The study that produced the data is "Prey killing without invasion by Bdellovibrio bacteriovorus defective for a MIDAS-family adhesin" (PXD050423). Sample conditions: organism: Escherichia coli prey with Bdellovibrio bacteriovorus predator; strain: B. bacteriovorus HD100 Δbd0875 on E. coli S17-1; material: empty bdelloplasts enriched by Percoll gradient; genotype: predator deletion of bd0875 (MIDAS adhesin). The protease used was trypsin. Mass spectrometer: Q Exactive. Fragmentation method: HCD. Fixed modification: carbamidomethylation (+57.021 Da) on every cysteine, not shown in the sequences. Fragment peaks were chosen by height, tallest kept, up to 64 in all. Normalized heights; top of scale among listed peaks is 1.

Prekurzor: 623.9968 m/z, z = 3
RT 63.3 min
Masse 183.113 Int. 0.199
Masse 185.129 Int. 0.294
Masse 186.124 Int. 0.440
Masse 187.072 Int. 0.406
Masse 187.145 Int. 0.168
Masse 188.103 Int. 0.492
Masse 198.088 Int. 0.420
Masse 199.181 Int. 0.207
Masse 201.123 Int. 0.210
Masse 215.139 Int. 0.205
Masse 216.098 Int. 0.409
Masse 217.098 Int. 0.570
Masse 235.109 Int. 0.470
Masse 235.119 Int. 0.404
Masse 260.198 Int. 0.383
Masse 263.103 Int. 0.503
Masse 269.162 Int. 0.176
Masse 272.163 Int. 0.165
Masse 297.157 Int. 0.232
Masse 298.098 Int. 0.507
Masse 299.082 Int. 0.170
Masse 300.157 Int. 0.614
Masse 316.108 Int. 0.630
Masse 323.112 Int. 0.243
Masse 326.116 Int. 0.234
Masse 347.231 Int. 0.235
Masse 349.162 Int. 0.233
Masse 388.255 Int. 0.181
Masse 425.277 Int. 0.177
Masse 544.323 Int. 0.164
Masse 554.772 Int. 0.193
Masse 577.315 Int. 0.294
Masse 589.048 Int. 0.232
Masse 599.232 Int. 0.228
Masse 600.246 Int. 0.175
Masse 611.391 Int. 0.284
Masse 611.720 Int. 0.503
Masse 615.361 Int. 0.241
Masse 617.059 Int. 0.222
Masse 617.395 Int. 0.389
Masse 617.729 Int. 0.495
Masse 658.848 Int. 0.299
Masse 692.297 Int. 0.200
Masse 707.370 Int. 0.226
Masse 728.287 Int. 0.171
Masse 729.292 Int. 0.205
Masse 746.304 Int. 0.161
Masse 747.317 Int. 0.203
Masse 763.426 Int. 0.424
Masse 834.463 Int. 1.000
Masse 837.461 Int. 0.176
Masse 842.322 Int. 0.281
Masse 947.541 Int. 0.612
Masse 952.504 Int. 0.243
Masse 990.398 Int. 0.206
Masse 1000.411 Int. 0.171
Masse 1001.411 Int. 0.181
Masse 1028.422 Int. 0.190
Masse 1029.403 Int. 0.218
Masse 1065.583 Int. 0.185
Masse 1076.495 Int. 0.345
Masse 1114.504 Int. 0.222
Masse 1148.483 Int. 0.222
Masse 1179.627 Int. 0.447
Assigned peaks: 187.145 = y3++; 188.103 = a2; 198.088 = b2-H2O; 216.098 = b2; 260.198 = y2; 297.157 = b3-H2O; 658.848 = y11++; 707.370 = y12++; 837.461 = y7; 952.504 = y8; 1065.583 = y9; 1179.627 = y10
Putative peptide: NTVAAPHNLDDFTTLLK (confidence 0.99)
Theoretical neutral mass: 1868.9632 Da
Mass error: +2.9 ppm
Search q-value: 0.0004
Cleavage: one end was not made by the enzyme